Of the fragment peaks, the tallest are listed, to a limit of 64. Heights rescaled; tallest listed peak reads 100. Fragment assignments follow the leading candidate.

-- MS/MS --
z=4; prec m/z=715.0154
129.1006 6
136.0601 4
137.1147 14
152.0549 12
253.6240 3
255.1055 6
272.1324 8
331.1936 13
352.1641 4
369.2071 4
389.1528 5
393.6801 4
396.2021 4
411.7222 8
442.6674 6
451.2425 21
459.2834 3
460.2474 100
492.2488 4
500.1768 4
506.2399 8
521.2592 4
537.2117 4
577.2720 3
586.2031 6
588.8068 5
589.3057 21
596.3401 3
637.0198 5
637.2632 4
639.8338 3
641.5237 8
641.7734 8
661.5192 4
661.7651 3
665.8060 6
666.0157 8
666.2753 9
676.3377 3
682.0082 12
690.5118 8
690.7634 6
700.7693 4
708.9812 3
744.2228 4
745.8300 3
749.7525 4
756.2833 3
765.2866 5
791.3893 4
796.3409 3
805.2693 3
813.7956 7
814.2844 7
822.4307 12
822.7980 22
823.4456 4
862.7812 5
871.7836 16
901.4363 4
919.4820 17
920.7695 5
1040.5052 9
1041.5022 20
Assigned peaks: none made
Top hit: no reliable match
Measured neutral mass: 2856.032 Da

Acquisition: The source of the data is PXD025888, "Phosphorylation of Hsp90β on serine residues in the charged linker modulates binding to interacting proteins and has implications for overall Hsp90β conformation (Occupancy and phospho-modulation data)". organism=Homo sapiens. Instrument: Orbitrap Fusion.